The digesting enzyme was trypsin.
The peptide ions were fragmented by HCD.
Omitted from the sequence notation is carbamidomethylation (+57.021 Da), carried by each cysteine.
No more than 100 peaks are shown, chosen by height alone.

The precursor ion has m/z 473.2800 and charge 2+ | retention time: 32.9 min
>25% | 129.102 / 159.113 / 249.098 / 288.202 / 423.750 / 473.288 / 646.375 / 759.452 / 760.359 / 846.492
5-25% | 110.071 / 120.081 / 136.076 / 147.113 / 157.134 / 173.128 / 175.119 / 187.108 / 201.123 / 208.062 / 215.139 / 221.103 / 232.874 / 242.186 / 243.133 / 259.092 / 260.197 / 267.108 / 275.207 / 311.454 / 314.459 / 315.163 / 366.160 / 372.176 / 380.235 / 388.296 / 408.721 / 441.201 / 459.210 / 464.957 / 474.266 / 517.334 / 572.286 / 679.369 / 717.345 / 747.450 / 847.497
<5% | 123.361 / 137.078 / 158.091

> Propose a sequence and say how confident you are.
VSLEELKK
Estimated probability: 90%

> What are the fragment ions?
147.113,y1
275.207,y2
388.296,y3
517.334,y4
646.375,y5
380.235,y6 2+
846.492,y7
423.750,y7 2+
187.108,b2
129.102,y1-H2O
159.113,a2
173.128,int SL-CO
201.123,int SL
215.139,int LE-CO
242.186,int LK
243.133,int LE
259.092,int EE
372.176,int LEE
459.210,int SLEE
847.497,y7 iso1

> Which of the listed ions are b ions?
b2.

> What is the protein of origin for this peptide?
RB1-inducible coiled-coil protein 1 (RB1CC1, Q8TDY2), residues 1012 to 1019.

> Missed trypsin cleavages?
The enzyme failed to cut after K7, giving a count of 1.